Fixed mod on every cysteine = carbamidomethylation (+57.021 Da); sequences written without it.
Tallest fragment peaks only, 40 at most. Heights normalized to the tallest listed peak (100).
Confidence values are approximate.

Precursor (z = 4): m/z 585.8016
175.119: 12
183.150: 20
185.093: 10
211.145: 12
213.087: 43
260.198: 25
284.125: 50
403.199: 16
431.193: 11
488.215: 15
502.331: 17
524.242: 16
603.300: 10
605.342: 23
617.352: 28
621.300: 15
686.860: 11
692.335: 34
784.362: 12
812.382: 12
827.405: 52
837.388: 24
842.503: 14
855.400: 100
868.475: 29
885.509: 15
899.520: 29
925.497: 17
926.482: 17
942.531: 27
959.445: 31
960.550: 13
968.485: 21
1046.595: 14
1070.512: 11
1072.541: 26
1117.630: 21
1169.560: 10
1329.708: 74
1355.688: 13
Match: no peptide assigned
Neutral mass: 2339.177 Da

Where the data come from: The sample comes from Enterobacter cloacae. Sample conditions: strain: ATCC 23355; material: cell lysate; extract: streptavidin enrichment of click-labelled proteins. The peptides come from proteins digested with trypsin. Measured on Q Exactive Plus. Fragment peaks have been charge-reduced to 1+ wherever their charge could be determined.